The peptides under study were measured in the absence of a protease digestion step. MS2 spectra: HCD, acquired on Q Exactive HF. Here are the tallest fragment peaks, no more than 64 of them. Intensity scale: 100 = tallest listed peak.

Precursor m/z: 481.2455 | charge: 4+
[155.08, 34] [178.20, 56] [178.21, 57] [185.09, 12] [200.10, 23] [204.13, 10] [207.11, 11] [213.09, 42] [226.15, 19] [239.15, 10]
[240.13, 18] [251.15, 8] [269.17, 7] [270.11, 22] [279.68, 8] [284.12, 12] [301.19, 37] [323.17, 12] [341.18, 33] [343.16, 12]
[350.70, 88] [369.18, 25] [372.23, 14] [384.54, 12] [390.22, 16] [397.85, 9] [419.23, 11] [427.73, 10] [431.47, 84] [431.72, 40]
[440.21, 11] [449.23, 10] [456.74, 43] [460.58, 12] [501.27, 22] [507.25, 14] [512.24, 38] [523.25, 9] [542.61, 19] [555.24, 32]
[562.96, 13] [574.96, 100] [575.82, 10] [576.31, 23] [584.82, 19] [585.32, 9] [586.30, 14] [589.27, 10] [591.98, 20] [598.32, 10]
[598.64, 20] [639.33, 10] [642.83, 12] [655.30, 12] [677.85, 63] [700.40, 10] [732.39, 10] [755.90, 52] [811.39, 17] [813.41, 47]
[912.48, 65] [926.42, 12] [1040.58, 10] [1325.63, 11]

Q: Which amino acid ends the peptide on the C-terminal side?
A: Glycine (G)

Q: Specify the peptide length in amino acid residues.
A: Length: 20 residues.

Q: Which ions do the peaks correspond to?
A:
204.13: y2
301.19: y3
372.23: y4
501.27: y5
700.40: y7
350.70: y7 2+
912.48: y9
456.74: y9 2+
1040.58: y10
584.82: y11 2+
390.22: y11 3+
677.85: y13 2+
755.90: y15 2+
813.41: y16 2+
542.61: y16 3+
574.96: y17 3+
431.47: y17 4+
598.64: y18 3+
449.23: y18 4+
200.10: b3
811.39: b17 2+
575.82: y11-H2O 2+
576.31: y11-NH3 2+
185.09: int PD-CO
213.09: int PD
226.15: int KP
240.13: int AAP
270.11: int PDG
284.12: int APD
341.18: int KPD
343.16: int DGVA
369.18: int PDGV
440.21: int PDGVA
555.24: int PDGVAD
431.72: y17 4+ M+1

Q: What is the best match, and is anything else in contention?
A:
- GAAPDGVADQKPDAKEAPKG, probability 0.99